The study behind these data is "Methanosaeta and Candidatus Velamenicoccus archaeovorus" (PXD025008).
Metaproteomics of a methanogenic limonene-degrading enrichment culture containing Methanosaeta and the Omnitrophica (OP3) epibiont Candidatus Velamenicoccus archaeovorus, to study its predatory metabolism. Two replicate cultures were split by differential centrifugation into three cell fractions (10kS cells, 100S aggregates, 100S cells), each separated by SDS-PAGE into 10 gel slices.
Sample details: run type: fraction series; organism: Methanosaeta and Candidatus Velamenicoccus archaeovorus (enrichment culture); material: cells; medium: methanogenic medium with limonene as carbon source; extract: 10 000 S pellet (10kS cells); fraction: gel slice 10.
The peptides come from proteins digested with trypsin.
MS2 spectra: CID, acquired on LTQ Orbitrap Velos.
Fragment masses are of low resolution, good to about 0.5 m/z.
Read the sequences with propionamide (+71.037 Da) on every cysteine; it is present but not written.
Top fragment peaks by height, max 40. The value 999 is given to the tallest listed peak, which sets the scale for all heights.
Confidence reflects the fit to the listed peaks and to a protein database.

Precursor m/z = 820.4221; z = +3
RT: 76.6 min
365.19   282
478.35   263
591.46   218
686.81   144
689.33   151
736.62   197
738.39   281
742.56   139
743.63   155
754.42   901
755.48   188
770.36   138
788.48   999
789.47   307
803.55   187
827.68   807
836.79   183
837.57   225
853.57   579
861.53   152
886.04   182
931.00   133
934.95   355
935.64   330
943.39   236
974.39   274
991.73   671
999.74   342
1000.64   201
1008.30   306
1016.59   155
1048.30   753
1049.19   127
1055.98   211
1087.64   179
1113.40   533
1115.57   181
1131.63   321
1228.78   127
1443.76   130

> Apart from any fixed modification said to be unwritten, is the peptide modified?
Yes. Present: oxidation on M18.

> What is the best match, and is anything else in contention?
#1 FSPIEDVWLQLDYVYLLM(+15.99)AK, probability 0.99

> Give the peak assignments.
- 788.48: b(7)
- 754.42: y(6)
- 827.68: y(13)-H2O^2
- 1048.30: b(17)^2
- 991.73: b(16)^2
- 853.57: y(7)
- 1113.40: y(18)^2
- 934.95: b(15)^2
- 1131.63: y(9)
- 789.47: b(7) M+1
- 1008.30: y(16)^2
- 365.19: y(3)
- 974.39: b(8)
- 478.35: y(4)
- 943.39: y(15)^2
- 591.46: y(5)
- 755.48: y(6) M+1
- 836.79: y(13)^2
- 886.04: y(14)^2
- 1087.64: b(9)
- 1016.59: y(8)
- 743.63: y(12)^2
- 689.33: b(6)
- 686.81: y(11)^2
- 770.36: b(7)-H2O
- 1443.76: b(12)

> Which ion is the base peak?
The ion b(7) accounts for m/z 788.48: the first 7 residues (FSPIEDV), charge 1+.

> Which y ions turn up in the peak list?
y3, y4, y5, y6, y7, y8, y9, y11, y12, y13, y14, y15, y16 and y18.

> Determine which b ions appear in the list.
b6, b7, b8, b9, b12, b15, b16 and b17.

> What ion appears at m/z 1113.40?
Identity of m/z 1113.40: y(18)^2 - the last 18 residues (PIEDVWLQLDYVYLLMAK), charge 2+.